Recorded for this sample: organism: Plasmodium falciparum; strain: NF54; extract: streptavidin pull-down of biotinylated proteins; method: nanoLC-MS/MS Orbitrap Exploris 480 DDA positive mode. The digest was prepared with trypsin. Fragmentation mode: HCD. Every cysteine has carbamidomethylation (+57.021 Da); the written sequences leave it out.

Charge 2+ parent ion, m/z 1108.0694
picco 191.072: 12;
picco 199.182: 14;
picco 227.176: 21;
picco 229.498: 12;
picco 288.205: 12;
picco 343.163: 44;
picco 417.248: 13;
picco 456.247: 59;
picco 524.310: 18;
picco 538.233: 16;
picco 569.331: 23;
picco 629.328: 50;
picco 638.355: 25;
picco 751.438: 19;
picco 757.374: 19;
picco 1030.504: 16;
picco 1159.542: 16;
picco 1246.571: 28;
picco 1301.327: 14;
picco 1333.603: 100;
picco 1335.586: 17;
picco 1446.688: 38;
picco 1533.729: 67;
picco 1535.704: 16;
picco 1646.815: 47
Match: ILNDILSISSECIQPDELR
Certainty: 0.99
Next best: n/a
Precursor mass error: +1.8 ppm | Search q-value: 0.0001 | Residues whose order the peaks leave open: N3-D4, C12-Q14, P15-D16, L18-R19
Peaks accounted for:
| m/z | ion |
|---|---|
| 199.182 | a2 |
| 227.176 | b2 |
| 288.205 | y2 |
| 343.163 | internal LND |
| 417.248 | y3 |
| 456.247 | b4 |
| 569.331 | b5 |
| 629.328 | y5 |
| 751.438 | b7-H2O |
| 1030.504 | y8 |
| 1159.542 | y9 |
| 1246.571 | y10 |
| 1333.603 | y11 |
| 1446.688 | y12 |
| 1533.729 | y13 |
| 1646.815 | y14 |